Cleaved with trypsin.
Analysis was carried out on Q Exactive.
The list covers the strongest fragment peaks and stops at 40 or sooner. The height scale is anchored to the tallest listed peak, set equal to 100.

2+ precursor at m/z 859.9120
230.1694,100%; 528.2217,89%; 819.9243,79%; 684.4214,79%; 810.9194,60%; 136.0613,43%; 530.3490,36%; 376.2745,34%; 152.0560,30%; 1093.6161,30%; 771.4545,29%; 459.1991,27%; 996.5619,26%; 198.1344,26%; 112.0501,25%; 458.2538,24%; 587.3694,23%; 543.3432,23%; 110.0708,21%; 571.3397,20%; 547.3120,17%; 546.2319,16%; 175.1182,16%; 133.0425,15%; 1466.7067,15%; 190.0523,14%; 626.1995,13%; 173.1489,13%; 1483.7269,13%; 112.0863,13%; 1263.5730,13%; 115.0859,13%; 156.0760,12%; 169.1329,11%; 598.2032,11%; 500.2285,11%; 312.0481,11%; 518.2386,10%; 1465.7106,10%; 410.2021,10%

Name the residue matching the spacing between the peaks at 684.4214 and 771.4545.
Gap of 87.0331 observed, consistent with residue mass 87.0320 for serine (S).

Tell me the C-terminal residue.
K, lysine.

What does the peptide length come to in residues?
A total of 13 residues.

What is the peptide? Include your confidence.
{"[Acetyl]-MERS[Phospho]PPQSPGPGK[TMT6plex]": "99%"}

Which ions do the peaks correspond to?
112.0863 = immonium R-NH3 | 230.1694 = intact tag | 376.2745 = y1+ | 410.2021 = internal-PPQS | 459.1991 = b3+ | 528.2217 = b4-H3PO4+ | 530.3490 = y3+ | 547.3120 = y9++ | 587.3694 = y4+ | 598.2032 = a4+ | 626.1995 = b4+ | 684.4214 = y5+ | 771.4545 = y6+ | 810.9194 = p-H3PO4++ | 996.5619 = y8+ | 1093.6161 = y9+

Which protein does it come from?
Thioredoxin reductase 3 (TXNRD3, Q86VQ6), residues 1 to 13.

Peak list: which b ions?
b3 and b4.

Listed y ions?
y1, y3, y4, y5, y6, y8 and y9.

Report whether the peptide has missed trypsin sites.
After R3; 1 in total.